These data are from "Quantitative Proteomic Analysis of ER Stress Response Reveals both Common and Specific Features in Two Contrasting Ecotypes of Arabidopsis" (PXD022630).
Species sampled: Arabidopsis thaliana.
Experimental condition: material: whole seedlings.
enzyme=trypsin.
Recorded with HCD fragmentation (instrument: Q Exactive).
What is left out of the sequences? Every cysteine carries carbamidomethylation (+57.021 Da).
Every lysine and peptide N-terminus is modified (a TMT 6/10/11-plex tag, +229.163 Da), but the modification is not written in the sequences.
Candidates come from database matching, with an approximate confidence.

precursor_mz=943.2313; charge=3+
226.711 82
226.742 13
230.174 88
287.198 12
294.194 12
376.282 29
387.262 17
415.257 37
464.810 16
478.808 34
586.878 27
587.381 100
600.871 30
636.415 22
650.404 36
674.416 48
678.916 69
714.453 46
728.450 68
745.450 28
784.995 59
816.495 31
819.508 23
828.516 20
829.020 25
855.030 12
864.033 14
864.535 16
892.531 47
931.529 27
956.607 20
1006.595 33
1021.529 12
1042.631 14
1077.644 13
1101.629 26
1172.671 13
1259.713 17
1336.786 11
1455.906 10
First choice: GQPSKPFVGVLSAGIN[Deamidated]AASPNK (confidence 0.99)
PTMs: deamidation on N16 | Molecular formula: C119[13C]12H214N29[15N]3O36 | Calculated mass: 2826.6212 Da | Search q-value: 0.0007 | Protein match: Maltose/maltodextrin-binding periplasmic protein (malE, P0AEX9) | Measured neutral mass: 2826.672 Da
Fragment ions: 230.17: tag ion, 287.20: b1, 294.19: y3++, 376.28: y1, 387.26: a2, 415.26: b2, 478.81: b5++, 587.38: y3, 600.87: b7++, 650.40: b8++, 674.42: y4, 678.92: b9++, 728.45: b10++, 745.45: y5, 785.00: b11++, 816.50: y6, 819.51: b12-H2O++, 828.52: b12++, 829.02: b12++ isotope, 855.03: b13-H2O++, 864.03: b13++, 864.54: b13++ isotope, 892.53: b14++, 931.53: y7, 956.61: b5, 1006.60: b16++, 1077.64: b18++, 1101.63: y9, 1172.67: y10, 1259.71: y11, 1455.91: b10